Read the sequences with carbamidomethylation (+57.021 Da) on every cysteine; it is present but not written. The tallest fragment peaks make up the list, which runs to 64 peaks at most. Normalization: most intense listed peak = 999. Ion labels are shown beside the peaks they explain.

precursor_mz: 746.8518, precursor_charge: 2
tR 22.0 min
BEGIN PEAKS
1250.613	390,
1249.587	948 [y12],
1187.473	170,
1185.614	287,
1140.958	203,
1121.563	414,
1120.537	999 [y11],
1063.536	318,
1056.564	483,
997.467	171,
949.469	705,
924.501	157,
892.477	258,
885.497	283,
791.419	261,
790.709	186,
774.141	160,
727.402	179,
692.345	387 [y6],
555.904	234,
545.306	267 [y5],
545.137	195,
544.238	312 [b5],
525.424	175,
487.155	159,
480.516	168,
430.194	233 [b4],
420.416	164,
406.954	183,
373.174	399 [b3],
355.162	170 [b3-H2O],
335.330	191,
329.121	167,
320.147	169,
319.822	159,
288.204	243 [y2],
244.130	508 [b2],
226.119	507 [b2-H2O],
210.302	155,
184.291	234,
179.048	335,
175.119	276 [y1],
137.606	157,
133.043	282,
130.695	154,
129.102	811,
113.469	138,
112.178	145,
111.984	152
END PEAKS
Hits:
- DKEGNGTVM[Oxidation]GAELR (0.70)
- DKEGNGTVM[Oxidation]GAEIR (0.30)
Precursor neutral mass: 1491.689 Da

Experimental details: Taxon: Homo sapiens. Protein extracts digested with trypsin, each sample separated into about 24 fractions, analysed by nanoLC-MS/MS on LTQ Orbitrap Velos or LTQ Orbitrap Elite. Ion dissociation was performed by HCD.